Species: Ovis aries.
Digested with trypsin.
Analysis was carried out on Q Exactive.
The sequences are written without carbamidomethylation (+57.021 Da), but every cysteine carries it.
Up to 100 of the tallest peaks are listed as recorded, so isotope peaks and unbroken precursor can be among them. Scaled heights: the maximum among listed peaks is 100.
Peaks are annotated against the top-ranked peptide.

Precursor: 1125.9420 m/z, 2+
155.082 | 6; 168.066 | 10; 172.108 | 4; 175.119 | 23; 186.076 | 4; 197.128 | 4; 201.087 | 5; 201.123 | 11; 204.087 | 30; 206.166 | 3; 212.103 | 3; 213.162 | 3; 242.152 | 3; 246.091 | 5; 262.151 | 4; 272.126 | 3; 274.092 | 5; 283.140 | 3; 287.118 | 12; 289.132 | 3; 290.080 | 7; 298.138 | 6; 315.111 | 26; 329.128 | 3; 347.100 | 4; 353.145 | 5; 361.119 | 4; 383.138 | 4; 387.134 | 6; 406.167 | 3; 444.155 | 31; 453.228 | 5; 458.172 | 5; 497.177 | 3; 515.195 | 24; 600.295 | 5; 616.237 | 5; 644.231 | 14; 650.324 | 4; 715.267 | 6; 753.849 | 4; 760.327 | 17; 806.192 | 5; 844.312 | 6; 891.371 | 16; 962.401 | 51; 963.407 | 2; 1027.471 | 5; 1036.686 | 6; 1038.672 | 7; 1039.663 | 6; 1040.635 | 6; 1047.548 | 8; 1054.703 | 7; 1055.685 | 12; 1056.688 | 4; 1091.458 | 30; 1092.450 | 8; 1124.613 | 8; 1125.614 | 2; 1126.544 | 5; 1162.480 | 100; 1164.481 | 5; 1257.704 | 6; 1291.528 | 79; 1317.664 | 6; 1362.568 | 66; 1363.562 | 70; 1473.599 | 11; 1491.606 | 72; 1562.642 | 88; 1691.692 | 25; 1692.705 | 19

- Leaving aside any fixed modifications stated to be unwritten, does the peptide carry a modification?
  No reportable modification.

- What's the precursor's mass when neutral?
  Take the m/z, subtract 1.00728, multiply what remains by 2, and you get 2249.869 Da.

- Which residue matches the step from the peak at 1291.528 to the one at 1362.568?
  Gap: 71.040 | Match: alanine (A) | Residue mass: 71.037

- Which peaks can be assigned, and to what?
  155.082 = internal-PG, 175.119 = y1, 201.087 = internal-EA, 212.103 = internal-NP, 246.091 = b2, 272.126 = internal-AEA, 289.132 = y2-17, 290.080 = internal-CE, 315.111 = internal-PGC, 347.100 = internal-GCE, 361.119 = internal-CEA, 383.138 = b4-17, 444.155 = internal-PGCE, 453.228 = y3, 515.195 = internal-PGCEA, 600.295 = y4, 644.231 = internal-PGCEAE, 760.327 = y5, 891.371 = y6, 962.401 = y7, 963.407 = y7 isotope, 1091.458 = y8, 1162.480 = y9, 1291.528 = y10, 1362.568 = y11, 1363.562 = y11 isotope, 1473.599 = y12-18, 1491.606 = y12, 1562.642 = y13, 1691.692 = y14, 1692.705 = y14 isotope

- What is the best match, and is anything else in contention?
  MNPGCEAEAEAEAMCFFMR
Confidence: near certain

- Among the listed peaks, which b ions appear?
  b2.

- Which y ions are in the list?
  y1, y3, y4, y5, y6, y7, y8, y9, y10, y11, y12, y13 and y14.

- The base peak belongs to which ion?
  You are looking at y9 at m/z 1162.480, which corresponds to the last 9 residues (AEAMCFFMR), charge 1+.